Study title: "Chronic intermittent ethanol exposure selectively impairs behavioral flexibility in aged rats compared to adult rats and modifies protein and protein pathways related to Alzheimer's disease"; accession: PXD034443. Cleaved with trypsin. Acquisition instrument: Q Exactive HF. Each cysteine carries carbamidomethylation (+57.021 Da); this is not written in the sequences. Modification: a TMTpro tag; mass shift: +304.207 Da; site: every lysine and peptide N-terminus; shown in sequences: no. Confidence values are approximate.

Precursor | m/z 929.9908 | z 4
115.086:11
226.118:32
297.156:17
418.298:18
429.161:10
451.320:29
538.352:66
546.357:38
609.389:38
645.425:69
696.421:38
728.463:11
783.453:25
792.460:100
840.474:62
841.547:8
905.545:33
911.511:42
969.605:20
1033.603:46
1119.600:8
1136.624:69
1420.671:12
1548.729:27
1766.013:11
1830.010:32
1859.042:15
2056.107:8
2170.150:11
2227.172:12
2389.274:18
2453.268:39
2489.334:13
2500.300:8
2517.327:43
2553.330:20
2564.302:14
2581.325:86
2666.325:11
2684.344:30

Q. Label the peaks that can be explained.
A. 226.118 -> internal-QP, 297.156 -> internal-PQA, 418.298 -> b1, 429.161 -> internal-PSED, 451.320 -> y1, 538.352 -> y2, 546.357 -> b2, 609.389 -> y3, 645.425 -> b3, 696.421 -> y4, 728.463 -> b4-64, 783.453 -> y5, 792.460 -> b4, 840.474 -> y6, 841.547 -> b5-64, 905.545 -> b5, 911.511 -> y7, 969.605 -> b6-64, 1033.603 -> b6, 1119.600 -> y9-17, 1136.624 -> y9, 1766.013 -> b13-64, 1830.010 -> b13, 2056.107 -> b15, 2170.150 -> b16, 2227.172 -> b17, 2389.274 -> b19-64, 2453.268 -> b19, 2517.327 -> b20-64, 2553.330 -> a20, 2564.302 -> b20-17, 2581.325 -> b20, 2666.325 -> y23-18, 2684.344 -> y23

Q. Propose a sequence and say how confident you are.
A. LQVM[+15.9949]IQPSEDIVRPENGPEQPQAGSSASK
Probability correct: 99%
Lower-ranked matches: none in contention